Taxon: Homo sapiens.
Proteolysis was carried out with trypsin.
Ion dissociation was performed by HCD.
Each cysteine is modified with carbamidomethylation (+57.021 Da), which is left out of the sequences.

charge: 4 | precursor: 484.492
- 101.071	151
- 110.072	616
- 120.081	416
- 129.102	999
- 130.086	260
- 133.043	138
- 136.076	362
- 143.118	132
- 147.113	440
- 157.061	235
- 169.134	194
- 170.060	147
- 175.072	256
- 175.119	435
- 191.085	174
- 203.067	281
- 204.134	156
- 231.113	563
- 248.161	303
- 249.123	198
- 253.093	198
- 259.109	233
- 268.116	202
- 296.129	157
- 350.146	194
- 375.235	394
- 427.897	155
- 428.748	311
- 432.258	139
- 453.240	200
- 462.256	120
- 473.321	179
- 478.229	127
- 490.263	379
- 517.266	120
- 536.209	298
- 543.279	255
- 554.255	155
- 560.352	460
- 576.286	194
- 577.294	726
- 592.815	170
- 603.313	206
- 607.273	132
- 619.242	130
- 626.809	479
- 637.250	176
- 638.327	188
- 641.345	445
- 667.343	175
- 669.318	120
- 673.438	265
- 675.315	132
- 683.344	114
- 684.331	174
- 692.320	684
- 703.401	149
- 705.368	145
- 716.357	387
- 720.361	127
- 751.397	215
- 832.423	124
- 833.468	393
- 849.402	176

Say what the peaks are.
147.113 → y1 +K
473.321 → y4 +GIR
560.352 → y5 +S
673.438 → y6 +L
833.468 → y7 +C
543.279 → y9²⁺ +DH
592.815 → y10²⁺ +V
641.345 → y11²⁺ +P
427.897 → y11³⁺
129.102 → y1-H2O
130.086 → y1-NH3
350.146 → b3-NH3
536.209 → b5-NH3
268.116 → b5-H2O²⁺
101.071 → a1
110.072 → imm(H)
133.043 → imm(C(cam))

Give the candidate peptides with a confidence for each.
QTHADTPVDHCLSGIRK, probability 99%

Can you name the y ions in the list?
y1, y4, y5, y6, y7, y9, y10 and y11.

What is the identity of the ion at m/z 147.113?
m/z: 147.113 | Ion: y1 | Description: the last residue (K), charge 1+